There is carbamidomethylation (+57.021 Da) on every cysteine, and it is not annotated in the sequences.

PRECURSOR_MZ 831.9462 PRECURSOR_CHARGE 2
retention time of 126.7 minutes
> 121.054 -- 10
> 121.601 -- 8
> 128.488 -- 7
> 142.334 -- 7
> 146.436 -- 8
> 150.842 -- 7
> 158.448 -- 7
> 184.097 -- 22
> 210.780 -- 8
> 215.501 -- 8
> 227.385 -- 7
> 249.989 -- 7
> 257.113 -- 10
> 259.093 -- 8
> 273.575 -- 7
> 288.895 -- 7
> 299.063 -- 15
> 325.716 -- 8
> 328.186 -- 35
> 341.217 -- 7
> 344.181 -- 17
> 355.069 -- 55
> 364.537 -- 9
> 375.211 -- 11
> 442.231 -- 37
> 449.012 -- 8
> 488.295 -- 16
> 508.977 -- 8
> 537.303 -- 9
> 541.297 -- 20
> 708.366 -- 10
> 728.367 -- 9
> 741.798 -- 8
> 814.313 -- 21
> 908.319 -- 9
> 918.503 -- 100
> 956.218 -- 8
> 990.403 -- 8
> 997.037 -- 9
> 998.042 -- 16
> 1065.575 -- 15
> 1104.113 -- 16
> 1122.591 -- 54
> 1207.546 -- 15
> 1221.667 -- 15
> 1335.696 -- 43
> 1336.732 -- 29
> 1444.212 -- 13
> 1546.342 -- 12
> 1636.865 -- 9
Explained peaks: y6 = 708.366, y8 = 918.503, y9 = 1065.575, y10 = 1122.591, y11 = 1221.667, y12 = 1335.696, b2 = 328.186, b3 = 442.231, b4 = 541.297, b6-NH3 = 728.367
Best match: VK[Succinyl]NVGFPIIGDTFR, probability 0.90
PTMs: succinylation on K2
Formula: C77H119N19O22
Backbone bonds with an ion: 6 of 13
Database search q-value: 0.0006
From protein: Peroxiredoxin PRX1, mitochondrial (PRX1, P34227)
Taxon: Saccharomyces cerevisiae
Measured neutral mass: 1661.878 Da
Order taken from the database: V1-K2, P7-I8, I9-R14

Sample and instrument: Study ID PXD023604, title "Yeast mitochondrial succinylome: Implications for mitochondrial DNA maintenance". The sample was taken from Saccharomyces cerevisiae. Experimental condition: material: mitochondria (mitoplasts); genotype: wild type; extract: anti-succinyllysine enrichment. Enzymatic digestion was performed using trypsin. Acquisition details: instrument LTQ Orbitrap Elite, fragmentation HCD.